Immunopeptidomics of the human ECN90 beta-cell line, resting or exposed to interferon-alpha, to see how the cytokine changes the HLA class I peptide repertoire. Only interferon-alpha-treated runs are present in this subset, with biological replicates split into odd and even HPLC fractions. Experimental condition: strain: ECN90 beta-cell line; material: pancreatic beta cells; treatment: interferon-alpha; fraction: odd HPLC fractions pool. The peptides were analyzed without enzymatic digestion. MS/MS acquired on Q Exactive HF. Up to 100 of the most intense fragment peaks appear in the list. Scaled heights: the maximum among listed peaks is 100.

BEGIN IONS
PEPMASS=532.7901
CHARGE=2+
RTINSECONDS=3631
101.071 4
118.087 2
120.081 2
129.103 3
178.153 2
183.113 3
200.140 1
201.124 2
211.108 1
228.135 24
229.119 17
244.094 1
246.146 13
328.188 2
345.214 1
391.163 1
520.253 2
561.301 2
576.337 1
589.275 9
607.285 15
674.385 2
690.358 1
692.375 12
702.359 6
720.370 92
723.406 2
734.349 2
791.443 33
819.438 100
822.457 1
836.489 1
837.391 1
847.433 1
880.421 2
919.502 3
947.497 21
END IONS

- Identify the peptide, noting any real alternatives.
  * RESFSLVQV	99%

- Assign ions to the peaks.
  118.087 y1 +V | 246.146 y2 +Q | 345.214 y3 +V | 520.253 b4 | 607.285 b5 +S | 720.370 b6 +L | 819.438 b7 +V | 947.497 b8 +Q | 228.135 y2-H2O | 229.119 y2-NH3 | 328.188 y3-NH3 | 674.385 y6-H2O | 589.275 b5-H2O | 702.359 b6-H2O | 692.375 a6 | 791.443 a7 | 919.502 a8 | 183.113 int(SL-H2O) | 201.124 int(SL) | 101.071 imm(Q) | 120.081 imm(F)

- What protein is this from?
  Large proline-rich protein BAG6 (BAG6, P46379), residues 820 to 828.

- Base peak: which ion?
  Ion: b7. m/z: 819.438. Corresponds to the first 7 residues (RESFSLV), charge 1+.

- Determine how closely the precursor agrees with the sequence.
  Error in ppm: -0.5 (calculated m/z 532.7904).